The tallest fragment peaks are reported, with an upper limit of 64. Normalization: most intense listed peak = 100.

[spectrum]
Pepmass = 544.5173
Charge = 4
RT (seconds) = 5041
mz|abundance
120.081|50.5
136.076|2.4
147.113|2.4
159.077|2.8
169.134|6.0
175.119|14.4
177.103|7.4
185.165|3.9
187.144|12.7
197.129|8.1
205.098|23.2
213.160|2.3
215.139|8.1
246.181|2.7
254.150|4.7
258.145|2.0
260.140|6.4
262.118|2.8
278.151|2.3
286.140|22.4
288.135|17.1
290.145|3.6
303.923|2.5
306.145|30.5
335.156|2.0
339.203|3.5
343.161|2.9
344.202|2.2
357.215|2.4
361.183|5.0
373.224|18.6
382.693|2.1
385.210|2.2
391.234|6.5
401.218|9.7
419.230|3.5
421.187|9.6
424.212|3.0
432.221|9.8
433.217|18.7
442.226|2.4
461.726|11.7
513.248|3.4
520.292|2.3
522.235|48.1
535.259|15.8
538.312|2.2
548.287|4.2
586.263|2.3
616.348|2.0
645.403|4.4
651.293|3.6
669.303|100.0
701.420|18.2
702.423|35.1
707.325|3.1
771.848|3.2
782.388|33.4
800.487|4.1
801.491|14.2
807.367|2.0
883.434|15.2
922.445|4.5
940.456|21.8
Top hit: QASAAENHIHELEEALAGER
Match confidence: probable
PTMs: none
Formula: C90H143N29O34
Precursor mass error: +2.2 ppm
Share of listed intensity explained: 8%
Bonds covered: 5 of 19
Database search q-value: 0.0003
Peak assignments:
| m/z | ion |
|---|---|
| 175.12 | y1 |
| 461.73 | b9 2+ |
| 432.22 | y4 |
| 361.18 | y3 |
| 922.45 | b9 |
| 771.85 | b14-NH3 2+ |
| 707.33 | b13-NH3 2+ |
| 586.26 | b11-NH3 2+ |
| 616.35 | y6 |
| 807.37 | b15-NH3 2+ |
Another precursor seems to contribute: FGTLFTMDR/2 at m/z 544.27, with b2 205.10, y2 290.15, b3 306.15, b4 419.23, y3 421.19, y4 522.24, y5 669.30, y6 782.39, y7 883.43, y8 940.46

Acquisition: The sample analysed here came from Mus musculus. The sample: genotype: wild type; health: healthy. Digestion protease: trypsin. Precursors were fragmented using HCD; instrument: Q Exactive HF-X.